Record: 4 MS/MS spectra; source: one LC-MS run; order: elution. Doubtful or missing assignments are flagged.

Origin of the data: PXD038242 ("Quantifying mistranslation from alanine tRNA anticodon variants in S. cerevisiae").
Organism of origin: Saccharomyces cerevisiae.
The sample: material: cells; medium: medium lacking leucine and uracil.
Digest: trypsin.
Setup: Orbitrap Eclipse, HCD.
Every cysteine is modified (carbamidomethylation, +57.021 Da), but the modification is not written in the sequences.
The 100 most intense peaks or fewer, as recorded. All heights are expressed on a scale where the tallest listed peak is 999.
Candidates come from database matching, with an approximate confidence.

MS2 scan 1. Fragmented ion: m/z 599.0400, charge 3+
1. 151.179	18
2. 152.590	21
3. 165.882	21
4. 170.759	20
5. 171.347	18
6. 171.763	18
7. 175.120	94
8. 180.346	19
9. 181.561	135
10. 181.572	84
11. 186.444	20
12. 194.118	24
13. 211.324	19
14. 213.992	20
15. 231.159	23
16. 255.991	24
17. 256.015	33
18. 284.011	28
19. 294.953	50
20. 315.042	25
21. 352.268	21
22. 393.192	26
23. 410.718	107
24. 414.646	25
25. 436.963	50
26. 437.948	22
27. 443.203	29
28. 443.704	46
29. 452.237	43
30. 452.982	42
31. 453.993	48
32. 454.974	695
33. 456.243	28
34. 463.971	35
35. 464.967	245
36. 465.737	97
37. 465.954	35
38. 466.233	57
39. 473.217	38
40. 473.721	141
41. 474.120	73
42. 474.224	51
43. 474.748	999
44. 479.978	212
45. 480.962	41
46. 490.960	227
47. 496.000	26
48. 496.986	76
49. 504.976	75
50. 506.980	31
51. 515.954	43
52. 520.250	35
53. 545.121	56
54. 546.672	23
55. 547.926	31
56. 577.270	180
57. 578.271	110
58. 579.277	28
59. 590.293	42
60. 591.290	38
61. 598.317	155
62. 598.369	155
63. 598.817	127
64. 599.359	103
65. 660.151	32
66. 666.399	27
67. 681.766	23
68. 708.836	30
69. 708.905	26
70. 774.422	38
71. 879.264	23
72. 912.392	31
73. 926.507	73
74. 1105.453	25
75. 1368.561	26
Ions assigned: no assignments
Plausible peptides: none found
Neutral mass: 1794.098 Da

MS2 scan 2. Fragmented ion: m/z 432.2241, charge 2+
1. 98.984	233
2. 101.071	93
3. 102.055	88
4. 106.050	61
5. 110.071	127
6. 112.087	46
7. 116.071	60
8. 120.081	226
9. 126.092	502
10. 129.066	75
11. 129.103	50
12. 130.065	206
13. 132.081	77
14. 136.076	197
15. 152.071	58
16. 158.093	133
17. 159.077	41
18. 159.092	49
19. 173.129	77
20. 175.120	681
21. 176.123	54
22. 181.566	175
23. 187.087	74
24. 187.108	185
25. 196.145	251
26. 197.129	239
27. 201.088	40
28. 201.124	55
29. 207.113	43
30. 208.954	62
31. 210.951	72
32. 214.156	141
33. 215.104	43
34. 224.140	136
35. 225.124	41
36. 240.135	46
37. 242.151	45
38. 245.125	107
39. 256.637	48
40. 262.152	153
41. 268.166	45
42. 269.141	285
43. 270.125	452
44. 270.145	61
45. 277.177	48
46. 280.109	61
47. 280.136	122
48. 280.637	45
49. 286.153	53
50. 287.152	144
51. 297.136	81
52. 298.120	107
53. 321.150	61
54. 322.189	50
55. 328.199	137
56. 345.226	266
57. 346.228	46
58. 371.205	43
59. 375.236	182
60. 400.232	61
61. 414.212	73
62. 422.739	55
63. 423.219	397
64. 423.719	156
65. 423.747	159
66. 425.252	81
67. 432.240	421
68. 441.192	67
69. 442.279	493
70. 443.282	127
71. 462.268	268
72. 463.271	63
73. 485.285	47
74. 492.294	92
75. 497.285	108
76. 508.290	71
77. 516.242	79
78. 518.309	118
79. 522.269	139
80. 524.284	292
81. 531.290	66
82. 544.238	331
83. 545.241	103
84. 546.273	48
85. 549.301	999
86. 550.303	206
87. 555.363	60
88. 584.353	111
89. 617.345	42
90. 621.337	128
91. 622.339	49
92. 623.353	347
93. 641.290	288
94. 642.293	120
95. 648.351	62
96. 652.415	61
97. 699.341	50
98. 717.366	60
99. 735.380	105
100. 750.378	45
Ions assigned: 549.301 [y5], 175.120 [y1], 423.219 [precursor-H2O++], 462.268 [y4], 550.303 [y5 M+1], 375.236 [y3], 423.719 [precursor-H2O++ M+1], 262.152 [y2], 287.152 [a2], 158.093 [y1-NH3], 245.125 [y2-NH3], 298.120 [b2-NH3], 735.380 [y6], 101.071 [a1], 297.136 [b2-H2O], 531.290 [y5-H2O], 463.271 [y4 M+1], 717.366 [y6-H2O], 176.123 [y1 M+1], 159.092 [imm(W)], 112.087 [imm(R-NH3)]
Plausible peptides:
* QWSSLSR [almost certain]
PTMs: none | Chemical formula: C37H58N12O12 | Precursor mass error: +4.5 ppm | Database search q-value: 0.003 | Neutral mass: 862.434 Da

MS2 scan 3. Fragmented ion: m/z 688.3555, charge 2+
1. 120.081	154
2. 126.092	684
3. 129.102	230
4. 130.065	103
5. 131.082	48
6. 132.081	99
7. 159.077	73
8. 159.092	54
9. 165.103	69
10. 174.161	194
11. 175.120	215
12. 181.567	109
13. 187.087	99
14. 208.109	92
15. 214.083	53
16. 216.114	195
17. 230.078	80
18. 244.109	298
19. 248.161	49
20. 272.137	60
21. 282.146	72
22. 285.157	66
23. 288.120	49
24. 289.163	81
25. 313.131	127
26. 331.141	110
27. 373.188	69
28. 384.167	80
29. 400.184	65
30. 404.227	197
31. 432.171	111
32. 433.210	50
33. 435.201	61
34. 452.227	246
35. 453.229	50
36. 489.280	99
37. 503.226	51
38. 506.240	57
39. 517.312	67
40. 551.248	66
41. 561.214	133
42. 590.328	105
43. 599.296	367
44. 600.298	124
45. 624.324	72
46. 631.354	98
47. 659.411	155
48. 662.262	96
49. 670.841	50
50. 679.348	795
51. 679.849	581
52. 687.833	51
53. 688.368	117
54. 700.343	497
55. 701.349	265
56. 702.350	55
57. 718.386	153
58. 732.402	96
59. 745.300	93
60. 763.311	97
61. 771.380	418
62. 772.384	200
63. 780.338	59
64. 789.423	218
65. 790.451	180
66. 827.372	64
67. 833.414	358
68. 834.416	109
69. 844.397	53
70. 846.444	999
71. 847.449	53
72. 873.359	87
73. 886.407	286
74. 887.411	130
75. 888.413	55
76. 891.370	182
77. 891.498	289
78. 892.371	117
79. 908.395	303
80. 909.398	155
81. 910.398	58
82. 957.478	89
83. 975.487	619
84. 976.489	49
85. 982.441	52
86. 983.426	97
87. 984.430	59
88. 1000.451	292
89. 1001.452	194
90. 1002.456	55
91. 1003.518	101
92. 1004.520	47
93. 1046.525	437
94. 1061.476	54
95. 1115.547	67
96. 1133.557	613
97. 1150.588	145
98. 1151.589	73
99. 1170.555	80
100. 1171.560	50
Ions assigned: 679.348 [precursor-H2O++], 126.092 [imm(K(ac)-NH3)], 1133.557 [y9-NH3], 679.849 [precursor-H2O++ M+1], 833.414 [y7], 175.120 [y1], 120.081 [imm(F)], 718.386 [y6], 1150.588 [y9], 432.171 [int. DQTS], 834.416 [y7 M+1], 590.328 [y5], 1003.518 [y8], 489.280 [y4], 208.109 [b2-H2O], 1151.589 [y9 M+1], 624.324 [y10++], 373.188 [b3], 433.210 [int. FK[+42.0106]D], 1004.520 [y8 M+1]
Plausible peptides:
* QPFK[+42.0106]DQTSNLR [highly likely]
PTMs: acetylation on K4 | Chemical formula: C59H94N18O20 | Precursor mass error: +5.3 ppm | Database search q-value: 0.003 | Neutral mass: 1374.696 Da

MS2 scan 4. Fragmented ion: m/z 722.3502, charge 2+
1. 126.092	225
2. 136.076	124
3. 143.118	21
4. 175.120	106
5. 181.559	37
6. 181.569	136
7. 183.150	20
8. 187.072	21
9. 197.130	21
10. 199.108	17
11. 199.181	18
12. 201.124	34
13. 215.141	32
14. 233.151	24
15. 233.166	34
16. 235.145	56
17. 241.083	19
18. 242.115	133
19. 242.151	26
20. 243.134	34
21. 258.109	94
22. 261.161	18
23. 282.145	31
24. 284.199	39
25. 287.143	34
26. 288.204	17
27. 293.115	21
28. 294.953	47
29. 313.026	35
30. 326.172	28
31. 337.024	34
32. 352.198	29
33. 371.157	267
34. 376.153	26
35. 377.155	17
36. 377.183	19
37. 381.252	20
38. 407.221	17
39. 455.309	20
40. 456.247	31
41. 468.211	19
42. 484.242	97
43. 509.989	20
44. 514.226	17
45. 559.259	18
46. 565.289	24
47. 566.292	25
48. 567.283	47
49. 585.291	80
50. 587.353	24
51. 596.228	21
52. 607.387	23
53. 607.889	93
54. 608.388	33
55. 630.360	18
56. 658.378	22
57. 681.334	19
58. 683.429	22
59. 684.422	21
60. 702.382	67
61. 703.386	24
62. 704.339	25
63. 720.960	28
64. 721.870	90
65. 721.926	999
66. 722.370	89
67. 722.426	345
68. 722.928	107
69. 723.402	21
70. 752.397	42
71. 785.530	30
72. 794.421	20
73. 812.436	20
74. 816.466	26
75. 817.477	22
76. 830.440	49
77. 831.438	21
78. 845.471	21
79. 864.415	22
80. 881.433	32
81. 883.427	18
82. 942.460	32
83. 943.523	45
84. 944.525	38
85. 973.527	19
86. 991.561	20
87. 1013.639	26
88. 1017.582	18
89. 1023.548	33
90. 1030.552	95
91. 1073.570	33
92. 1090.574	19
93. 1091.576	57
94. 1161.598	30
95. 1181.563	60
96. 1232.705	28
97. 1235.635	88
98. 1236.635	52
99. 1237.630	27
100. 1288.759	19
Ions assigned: no assignments
Plausible peptides: no peptide assigned
Neutral mass: 1442.686 Da